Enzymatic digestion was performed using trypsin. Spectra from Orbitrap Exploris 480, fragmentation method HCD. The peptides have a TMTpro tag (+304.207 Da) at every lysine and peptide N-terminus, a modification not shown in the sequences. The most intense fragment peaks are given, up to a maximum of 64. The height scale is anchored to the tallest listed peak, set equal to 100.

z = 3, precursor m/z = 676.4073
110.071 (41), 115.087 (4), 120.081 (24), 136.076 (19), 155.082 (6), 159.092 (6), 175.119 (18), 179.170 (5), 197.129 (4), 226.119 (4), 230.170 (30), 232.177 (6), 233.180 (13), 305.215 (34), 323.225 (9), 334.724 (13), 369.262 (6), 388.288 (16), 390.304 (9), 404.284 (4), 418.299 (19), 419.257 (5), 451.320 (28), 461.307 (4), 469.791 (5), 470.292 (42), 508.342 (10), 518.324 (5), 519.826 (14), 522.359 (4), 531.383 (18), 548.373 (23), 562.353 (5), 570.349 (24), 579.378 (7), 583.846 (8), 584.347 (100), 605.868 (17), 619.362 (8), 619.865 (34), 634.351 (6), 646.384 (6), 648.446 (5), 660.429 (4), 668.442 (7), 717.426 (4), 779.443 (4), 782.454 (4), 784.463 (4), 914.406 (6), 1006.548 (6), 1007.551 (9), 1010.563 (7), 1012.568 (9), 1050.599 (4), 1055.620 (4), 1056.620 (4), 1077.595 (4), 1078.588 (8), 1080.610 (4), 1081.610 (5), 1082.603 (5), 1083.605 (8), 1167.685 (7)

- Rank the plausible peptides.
  ILHLQGEGDIVPK
Confidence in the match: secure, 99%

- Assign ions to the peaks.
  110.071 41 imm(H)
115.087 4 n/a
120.081 24 n/a
136.076 19 n/a
155.082 6 n/a
159.092 6 n/a
175.119 18 n/a
179.170 5 n/a
197.129 4 n/a
226.119 4 n/a
230.170 30 n/a
232.177 6 n/a
233.180 13 n/a
305.215 34 tag ion
323.225 9 n/a
334.724 13 b3++
369.262 6 n/a
388.288 16 n/a
390.304 9 a1+
404.284 4 n/a
418.299 19 b1+
419.257 5 n/a
451.320 28 y1+
461.307 4 n/a
469.791 5 n/a
470.292 42 n/a
508.342 10 n/a
518.324 5 n/a
519.826 14 n/a
522.359 4 n/a
531.383 18 b2+
548.373 23 y2+
562.353 5 n/a
570.349 24 n/a
579.378 7 n/a
583.846 8 n/a
584.347 100 n/a
605.868 17 n/a
619.362 8 n/a
619.865 34 n/a
634.351 6 b9++
646.384 6 n/a
648.446 5 n/a
660.429 4 n/a
668.442 7 b3+
717.426 4 n/a
779.443 4 n/a
782.454 4 n/a
784.463 4 n/a
914.406 6 n/a
1006.548 6 n/a
1007.551 9 n/a
1010.563 7 n/a
1012.568 9 n/a
1050.599 4 n/a
1055.620 4 n/a
1056.620 4 n/a
1077.595 4 n/a
1078.588 8 n/a
1080.610 4 n/a
1081.610 5 n/a
1082.603 5 n/a
1083.605 8 n/a
1167.685 7 n/a

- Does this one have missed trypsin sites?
  The peptide contains none.